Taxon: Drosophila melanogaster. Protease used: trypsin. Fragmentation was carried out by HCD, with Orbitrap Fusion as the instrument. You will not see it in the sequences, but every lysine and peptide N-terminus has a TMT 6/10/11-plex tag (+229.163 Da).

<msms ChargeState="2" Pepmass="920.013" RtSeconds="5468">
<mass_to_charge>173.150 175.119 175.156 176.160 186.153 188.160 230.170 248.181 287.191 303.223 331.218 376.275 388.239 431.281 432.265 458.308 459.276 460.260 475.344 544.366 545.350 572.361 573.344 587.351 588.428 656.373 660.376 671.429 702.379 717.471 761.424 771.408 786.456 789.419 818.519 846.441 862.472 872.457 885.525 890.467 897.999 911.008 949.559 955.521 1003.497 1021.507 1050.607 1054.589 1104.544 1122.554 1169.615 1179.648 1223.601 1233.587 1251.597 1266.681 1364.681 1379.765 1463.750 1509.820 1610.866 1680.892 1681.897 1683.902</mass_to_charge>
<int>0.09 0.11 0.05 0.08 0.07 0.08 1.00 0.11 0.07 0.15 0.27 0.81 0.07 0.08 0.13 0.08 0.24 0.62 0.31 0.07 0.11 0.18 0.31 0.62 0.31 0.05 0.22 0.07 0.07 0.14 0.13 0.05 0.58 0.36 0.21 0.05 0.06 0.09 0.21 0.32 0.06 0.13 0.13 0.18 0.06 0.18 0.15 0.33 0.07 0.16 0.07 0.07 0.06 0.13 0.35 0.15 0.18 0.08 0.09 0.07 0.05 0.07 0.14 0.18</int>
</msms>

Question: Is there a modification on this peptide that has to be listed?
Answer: No, none.

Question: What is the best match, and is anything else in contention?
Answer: {"TELSETMTELVK": 0.99}

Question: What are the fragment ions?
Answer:
| m/z | ion |
|---|---|
| 376.275 | y1 |
| 475.344 | y2 |
| 588.428 | y3 |
| 717.471 | y4 |
| 818.519 | y5 |
| 949.559 | y6 |
| 1050.607 | y7 |
| 1179.648 | y8 |
| 1266.681 | y9 |
| 1379.765 | y10 |
| 331.218 | b1 |
| 460.260 | b2 |
| 573.344 | b3 |
| 660.376 | b4 |
| 789.419 | b5 |
| 890.467 | b6 |
| 1021.507 | b7 |
| 1122.554 | b8 |
| 1251.597 | b9 |
| 1364.681 | b10 |
| 1463.750 | b11 |
| 771.408 | b5-H2O |
| 872.457 | b6-H2O |
| 1003.497 | b7-H2O |
| 1104.544 | b8-H2O |
| 1233.587 | b9-H2O |
| 303.223 | a1 |
| 432.265 | a2 |
| 545.350 | a3 |
| 761.424 | a5 |
| 862.472 | a6 |
| 1223.601 | a9 |
| 911.008 | prec-H2O(2+) |
| 230.170 | intact tag |

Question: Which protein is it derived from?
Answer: Mitochondrial import inner membrane translocase subunit TIM44 (CG11779-RA, H5V8E8), residues 322 to 333; it is shared, with other genes numbering 3.

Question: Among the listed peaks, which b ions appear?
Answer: b1, b2, b3, b4, b5, b6, b7, b8, b9, b10 and b11.

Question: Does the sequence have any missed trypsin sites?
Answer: Zero missed sites.